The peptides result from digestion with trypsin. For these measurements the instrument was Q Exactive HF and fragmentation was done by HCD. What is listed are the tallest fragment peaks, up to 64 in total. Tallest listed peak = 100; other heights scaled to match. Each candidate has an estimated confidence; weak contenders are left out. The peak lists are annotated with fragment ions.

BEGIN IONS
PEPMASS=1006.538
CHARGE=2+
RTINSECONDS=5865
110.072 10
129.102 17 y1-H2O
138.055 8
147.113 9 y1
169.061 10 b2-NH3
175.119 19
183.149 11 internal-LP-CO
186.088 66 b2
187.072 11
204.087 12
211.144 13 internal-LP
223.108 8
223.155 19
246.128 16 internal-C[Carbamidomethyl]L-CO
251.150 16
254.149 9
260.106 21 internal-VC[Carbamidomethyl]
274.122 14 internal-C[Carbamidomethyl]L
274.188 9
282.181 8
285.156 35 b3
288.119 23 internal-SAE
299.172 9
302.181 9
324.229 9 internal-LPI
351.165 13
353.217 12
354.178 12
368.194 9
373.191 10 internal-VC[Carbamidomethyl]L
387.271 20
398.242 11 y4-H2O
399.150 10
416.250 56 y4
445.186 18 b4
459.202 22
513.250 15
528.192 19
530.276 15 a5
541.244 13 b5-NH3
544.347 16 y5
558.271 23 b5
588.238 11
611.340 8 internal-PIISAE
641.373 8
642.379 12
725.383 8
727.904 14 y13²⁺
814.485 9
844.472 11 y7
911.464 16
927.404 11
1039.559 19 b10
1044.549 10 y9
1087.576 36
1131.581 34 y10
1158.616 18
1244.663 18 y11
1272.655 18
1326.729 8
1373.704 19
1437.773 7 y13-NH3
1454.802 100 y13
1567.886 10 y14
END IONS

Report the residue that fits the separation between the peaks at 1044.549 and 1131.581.
Gap of 87.032 observed, consistent with residue mass 87.032 for serine (S).

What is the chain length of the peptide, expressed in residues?
It contains 18 residues.

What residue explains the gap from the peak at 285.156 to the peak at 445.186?
Peak-to-peak difference 160.030; matches cysteine (C) with carbamidomethylation, residue mass 160.031.

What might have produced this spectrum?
{"GQVC[Carbamidomethyl]LPIISAENWKPATK": "99%"}